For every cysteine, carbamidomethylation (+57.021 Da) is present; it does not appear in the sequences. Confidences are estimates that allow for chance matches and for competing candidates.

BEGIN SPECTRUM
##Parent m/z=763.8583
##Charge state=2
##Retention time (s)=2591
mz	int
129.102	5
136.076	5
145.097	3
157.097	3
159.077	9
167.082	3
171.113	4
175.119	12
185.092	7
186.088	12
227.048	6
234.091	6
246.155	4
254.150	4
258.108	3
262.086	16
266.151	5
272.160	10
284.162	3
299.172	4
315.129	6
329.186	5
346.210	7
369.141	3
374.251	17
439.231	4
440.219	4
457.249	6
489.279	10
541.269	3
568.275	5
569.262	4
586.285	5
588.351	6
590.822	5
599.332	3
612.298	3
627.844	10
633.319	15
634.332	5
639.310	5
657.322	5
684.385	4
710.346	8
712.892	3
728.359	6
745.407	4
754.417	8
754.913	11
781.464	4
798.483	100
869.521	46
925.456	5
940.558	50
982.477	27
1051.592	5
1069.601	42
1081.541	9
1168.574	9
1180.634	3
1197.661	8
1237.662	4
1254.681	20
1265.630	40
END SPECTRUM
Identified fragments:
136.076,imm(Y)
175.119,y1
234.091,a2
262.086,b2
266.151,internal PSV-H2O
284.162,internal PSV
633.319,y11 2+
634.332,y5
925.456,y7
982.477,y8
1081.541,y9
1168.574,y10
1265.630,y11
Suggested sequence: TCPSVGYQCSVLR [99%]
Theoretical neutral mass: 1525.7017 Da; Precursor error: +0.2 ppm; Explained intensity: 23%

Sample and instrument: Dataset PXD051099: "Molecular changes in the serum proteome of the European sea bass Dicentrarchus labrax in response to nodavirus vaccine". organism=Dicentrarchus labrax. Conditions of this sample: material: blood serum. The enzyme used for digestion was trypsin. Mass spectrometer used: Orbitrap Exploris 480.